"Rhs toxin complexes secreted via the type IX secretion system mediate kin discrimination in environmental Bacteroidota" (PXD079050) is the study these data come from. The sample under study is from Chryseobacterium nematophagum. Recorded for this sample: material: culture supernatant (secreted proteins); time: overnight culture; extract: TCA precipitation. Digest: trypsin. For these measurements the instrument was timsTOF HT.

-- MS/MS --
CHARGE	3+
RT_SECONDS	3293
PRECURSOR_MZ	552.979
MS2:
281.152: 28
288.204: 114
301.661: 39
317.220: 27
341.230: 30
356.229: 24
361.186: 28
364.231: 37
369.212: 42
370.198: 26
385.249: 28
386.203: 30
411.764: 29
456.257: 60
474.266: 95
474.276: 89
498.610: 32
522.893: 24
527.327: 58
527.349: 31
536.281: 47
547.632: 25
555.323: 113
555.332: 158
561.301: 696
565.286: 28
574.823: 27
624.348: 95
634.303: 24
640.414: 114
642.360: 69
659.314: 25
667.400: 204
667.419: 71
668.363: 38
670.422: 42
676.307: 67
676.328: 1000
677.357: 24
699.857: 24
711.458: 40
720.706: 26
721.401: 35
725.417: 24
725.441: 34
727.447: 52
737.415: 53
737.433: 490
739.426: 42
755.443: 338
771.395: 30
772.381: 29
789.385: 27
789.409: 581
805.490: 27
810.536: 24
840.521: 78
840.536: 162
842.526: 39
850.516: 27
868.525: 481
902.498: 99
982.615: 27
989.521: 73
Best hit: AIRDVISLLDSGELR
Probability correct: 99%
Could also be: -
Modified residues: none
Explained intensity: 70%
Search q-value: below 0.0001
Order not fixed by the main ion series: A1-R3, G12-E13, L14-R15
Ion assignments: {"y6": 676.328, "y5": 561.301, "y7": 789.409, "b7-18": 737.433, "b8": 868.525, "b7": 755.443, "a8": 840.536, "y2": 288.204, "b5": 555.323, "y8": 902.498, "y4": 474.266, "y9": 989.521, "b4": 456.257, "a5": 527.327, "a7": 727.447, "b7-18^2": 369.212, "y7-18^2": 386.203, "b3": 341.230, "y7-18": 771.395, "y7-17": 772.381, "y5^2": 281.152, "b8-18": 850.516}